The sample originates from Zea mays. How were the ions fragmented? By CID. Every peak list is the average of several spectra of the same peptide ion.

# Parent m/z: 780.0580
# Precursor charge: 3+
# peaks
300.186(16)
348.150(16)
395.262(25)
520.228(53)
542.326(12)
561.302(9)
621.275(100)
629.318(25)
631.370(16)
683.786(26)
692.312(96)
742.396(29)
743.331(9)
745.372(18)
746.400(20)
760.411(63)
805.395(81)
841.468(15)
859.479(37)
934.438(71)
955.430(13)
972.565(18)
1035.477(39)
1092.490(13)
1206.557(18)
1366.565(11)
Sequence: IVSIFAEVLC(cam)NGTELATDETR - very strong
Modifications: carbamidomethylation on C10 | Formula: C100H164N26O36S | Theoretical neutral mass: 2337.1522 Da
Interpreted peaks: 520.228 -> y4 | 621.275 -> y5 +T | 692.312 -> y6 +A | 805.395 -> y7 +L | 934.438 -> y8 +E | 1035.477 -> y9 +T | 1092.490 -> y10 +G | 1206.557 -> y11 +N | 1366.565 -> y12 +C(cam) | 683.786 -> y12++ | 300.186 -> b3 +IVS | 631.370 -> b6 +IFA | 760.411 -> b7 +E | 859.479 -> b8 +V | 972.565 -> b9 +L | 395.262 -> b4-H2O | 542.326 -> b5-H2O | 742.396 -> b7-H2O | 841.468 -> b8-H2O | 348.150 -> int. FAE